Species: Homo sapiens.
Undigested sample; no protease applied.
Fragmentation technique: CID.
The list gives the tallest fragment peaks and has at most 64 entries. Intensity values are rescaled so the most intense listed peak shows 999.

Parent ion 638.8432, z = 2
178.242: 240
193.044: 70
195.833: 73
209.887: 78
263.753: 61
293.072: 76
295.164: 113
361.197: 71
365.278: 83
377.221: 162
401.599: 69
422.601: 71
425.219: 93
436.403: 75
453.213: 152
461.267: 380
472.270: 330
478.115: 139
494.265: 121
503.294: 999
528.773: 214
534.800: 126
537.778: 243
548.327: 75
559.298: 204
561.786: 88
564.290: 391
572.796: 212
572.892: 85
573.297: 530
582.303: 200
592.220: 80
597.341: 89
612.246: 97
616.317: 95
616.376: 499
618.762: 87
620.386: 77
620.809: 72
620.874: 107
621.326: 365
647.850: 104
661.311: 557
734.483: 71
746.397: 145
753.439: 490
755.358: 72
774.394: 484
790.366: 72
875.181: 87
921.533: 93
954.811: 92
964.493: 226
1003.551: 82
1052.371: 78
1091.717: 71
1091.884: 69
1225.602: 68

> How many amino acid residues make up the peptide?
A total of 12 residues.

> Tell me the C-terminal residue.
That is leucine or isoleucine (L/I).

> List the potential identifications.
1. (pyro)-QPFPAHIGRSAL (99%)

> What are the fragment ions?
377.221 y7^2+, 425.219 a4, 453.213 b4, 461.267 y9^2+, 494.265 b9^2+, 503.294 y5, 528.773 b10-18^2+, 534.800 y10^2+, 537.778 b10^2+, 564.290 b11-18^2+, 573.297 b11^2+, 616.376 y6, 661.311 b6, 746.397 a7, 753.439 y7, 774.394 b7, 921.533 y9